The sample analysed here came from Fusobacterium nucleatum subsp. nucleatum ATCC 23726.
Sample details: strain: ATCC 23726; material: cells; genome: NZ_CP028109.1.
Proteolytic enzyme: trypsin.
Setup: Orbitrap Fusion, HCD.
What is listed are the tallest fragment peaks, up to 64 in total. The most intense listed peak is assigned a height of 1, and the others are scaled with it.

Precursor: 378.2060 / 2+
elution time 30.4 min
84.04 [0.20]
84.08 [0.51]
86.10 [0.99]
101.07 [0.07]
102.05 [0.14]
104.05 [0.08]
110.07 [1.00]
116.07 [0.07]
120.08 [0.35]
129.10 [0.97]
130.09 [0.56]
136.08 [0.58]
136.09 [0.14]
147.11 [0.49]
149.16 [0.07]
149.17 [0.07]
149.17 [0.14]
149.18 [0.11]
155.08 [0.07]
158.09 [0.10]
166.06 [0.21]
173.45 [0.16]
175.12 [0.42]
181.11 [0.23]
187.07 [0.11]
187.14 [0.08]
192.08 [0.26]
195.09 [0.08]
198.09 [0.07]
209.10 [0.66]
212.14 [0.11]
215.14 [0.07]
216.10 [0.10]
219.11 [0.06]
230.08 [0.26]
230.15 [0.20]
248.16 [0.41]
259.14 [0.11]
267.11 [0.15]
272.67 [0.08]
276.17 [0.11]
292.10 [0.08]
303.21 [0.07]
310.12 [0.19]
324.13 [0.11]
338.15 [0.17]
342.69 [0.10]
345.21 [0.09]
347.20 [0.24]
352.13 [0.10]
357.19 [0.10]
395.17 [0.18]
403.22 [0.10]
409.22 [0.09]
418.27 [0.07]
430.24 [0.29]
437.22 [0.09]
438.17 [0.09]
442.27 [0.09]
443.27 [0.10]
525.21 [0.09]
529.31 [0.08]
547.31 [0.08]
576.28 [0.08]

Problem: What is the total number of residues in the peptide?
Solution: 7 residues in total.

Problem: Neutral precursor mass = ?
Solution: 754.397 Da, the result of (m/z minus 1.00728) times 2.

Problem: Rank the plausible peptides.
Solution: AHEGITK [firm, 99%]

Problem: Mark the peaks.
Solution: 84.04 Imm-E-H2O, 84.08 Imm-K-NH3, 86.10 Imm-L/I, 102.05 Imm-E, 110.07 Imm-H, 129.10 y1-H2O, 130.09 y1-NH3, 147.11 y1, 181.11 a2, 198.09 b4++, 209.10 b2, 230.15 y2-H2O, 248.16 y2, 324.13 int(HEG), 338.15 b3, 342.69 y6++, 395.17 b4, 418.27 y4, 437.22 int(HEGI), 547.31 y5

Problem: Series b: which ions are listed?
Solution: b2, b3 and b4.